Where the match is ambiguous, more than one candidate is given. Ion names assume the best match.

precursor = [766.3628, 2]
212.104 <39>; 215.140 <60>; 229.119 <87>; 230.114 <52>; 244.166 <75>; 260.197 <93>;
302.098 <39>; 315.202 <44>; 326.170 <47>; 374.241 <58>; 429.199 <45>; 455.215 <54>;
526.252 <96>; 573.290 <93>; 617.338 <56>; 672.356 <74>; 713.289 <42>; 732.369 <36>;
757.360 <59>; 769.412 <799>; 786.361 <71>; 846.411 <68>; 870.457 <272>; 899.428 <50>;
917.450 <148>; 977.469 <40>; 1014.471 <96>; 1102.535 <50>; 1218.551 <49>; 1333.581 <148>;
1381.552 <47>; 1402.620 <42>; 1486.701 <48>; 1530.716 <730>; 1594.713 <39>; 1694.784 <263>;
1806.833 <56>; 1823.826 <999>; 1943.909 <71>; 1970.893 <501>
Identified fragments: no ion series assigned
Plausible peptides: unidentified

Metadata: The sample was sourced from Mus musculus. Conditions of this sample: strain: NOD; material: pancreatic islets. Digestion was done with trypsin. For these measurements the instrument was timsTOF. Peaks come from MaxQuant's processed lists, in which most multiply charged fragments are given as 1+.